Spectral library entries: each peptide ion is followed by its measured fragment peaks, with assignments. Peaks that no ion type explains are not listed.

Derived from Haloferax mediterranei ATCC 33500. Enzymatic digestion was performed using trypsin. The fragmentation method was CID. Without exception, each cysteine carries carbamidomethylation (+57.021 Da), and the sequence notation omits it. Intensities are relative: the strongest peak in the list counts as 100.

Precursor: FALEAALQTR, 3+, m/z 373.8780
```
• 86.0953 ... 100 imm(L/I)
• 101.0712 ... 14 imm(Q)
• 120.0798 ... 15 imm(F)
• 157.1334 ... 6 int(AL-CO)
• 185.1266 ... 6 int(AL)
• 193.6118 ... 4 y3-H2O++
• 194.1041 ... 7 y3-NH3++
• 219.1122 ... 19 b2+
• 259.1448 ... 9 y2-NH3+
• 276.1634 ... 19 y2+
• 294.6796 ... 4 y5++
• 387.1979 ... 11 y3-NH3+
• 404.2246 ... 64 y3+
• 461.2409 ... 9 b4+
• 500.2849 ... 5 y4-NH3+
• 504.2786 ... 11 a5+
• 514.2625 ... 4 b5-H2O+
• 517.3092 ... 24 y4+
• 532.2829 ... 13 b5+
• 575.3220 ... 6 a6+
• 588.3527 ... 5 y5+
• 603.3106 ... 9 b6+
```
Reliability: confident, 99%